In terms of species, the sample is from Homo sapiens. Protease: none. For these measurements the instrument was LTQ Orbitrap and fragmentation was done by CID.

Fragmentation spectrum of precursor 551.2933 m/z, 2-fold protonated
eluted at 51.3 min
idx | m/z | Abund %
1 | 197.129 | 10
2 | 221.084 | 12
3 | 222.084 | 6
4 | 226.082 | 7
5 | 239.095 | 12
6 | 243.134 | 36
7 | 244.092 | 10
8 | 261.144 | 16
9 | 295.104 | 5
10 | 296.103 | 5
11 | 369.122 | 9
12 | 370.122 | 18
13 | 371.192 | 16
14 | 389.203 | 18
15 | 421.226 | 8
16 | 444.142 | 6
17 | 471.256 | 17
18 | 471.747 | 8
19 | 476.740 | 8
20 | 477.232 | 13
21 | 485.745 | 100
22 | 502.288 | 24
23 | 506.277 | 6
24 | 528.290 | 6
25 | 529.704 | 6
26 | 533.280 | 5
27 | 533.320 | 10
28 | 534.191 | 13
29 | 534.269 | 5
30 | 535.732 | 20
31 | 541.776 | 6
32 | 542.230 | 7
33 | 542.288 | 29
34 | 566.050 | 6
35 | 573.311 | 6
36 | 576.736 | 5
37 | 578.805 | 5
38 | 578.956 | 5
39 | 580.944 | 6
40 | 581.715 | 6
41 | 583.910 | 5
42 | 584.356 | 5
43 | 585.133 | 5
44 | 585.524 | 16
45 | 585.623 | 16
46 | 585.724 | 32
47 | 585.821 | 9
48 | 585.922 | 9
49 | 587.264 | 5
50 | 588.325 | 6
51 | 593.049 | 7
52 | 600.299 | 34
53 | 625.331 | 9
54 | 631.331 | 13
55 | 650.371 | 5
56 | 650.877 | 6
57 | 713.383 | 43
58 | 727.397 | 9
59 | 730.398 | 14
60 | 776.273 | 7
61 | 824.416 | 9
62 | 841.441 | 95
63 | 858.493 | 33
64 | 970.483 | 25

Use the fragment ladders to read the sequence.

At charge 2+, a precursor m/z of 551.2933 gives a neutral mass of 1100.572 Da.

y ions: C-terminus first, starting mass water plus a proton (19.018):
y2 261.144: +242.126 = a mass that would fit E + L/I, or K + N
y3 389.203: +128.059 = Q
y4 502.288: +113.085 = L/I
y5 631.331: +129.043 = E
y6 730.398: +99.067 = V
y7 858.493: +128.095 = K
From the last y ion to the whole peptide (MH+): 243.09 = a mass that would fit D + Q, or E + N, or G + W

b ladder, read from the N-terminal end, beginning with a proton (1.007):
b2 244.092: +243.085 = a mass that would fit D + Q, or E + N, or G + W
b4 471.256: +227.164 = a mass that would fit K + V
b5 600.299: +129.043 = E
b6 713.383: +113.084 = L/I
b7 841.441: +128.058 = Q
b8 970.483: +129.042 = E
From the last b ion to the whole peptide (MH+ - H2O): 113.09 = L/I

What the steps support is (243.085 Da)KVELQEL; they leave the rest open. Each L may be isoleucine.

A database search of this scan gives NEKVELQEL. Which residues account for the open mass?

Gap 243.085 -> NE (243.086)
The peptide's calculated mass is 1100.571 Da.

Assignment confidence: 0.99
Ions assigned: 261.144 is y2 +EL | 389.203 is y3 +Q | 502.288 is y4 +L | 631.331 is y5 +E | 730.398 is y6 +V | 858.493 is y7 +K | 244.092 is b2 +NE | 471.256 is b4 +KV | 600.299 is b5 +E | 713.383 is b6 +L | 841.441 is b7 +Q | 421.226 is b7^2 | 970.483 is b8 +E | 485.745 is b8^2 | 243.134 is y2-H2O | 371.192 is y3-H2O | 226.082 is b2-H2O | 824.416 is b7-NH3 | 476.740 is b8-H2O^2 | 477.232 is b8-NH3^2 | 542.288 is parent-H2O^2